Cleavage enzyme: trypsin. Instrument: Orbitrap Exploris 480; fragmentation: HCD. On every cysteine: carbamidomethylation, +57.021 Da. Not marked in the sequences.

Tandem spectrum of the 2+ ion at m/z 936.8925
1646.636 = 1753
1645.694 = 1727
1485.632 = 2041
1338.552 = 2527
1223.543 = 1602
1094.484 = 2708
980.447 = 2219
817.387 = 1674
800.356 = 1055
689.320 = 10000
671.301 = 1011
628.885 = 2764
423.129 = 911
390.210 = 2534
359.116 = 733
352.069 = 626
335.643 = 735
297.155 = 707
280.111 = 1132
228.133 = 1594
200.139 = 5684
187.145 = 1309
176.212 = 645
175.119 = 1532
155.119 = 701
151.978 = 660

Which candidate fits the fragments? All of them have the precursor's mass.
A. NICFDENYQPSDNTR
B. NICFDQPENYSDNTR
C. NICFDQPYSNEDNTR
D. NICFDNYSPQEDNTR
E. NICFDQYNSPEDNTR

NICFDENYQPSDNTR, labeled A.

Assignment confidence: 0.99
Explained peaks: y(1) at 175.12; a(2) at 200.14; b(2) at 228.13; y(3) at 390.21; y(6)-H2O at 671.30; y(6) at 689.32; y(7)-NH3 at 800.36; y(7) at 817.39; y(8) at 980.45; y(9) at 1094.48; y(10) at 1223.54; y(11) at 1338.55; y(12) at 1485.63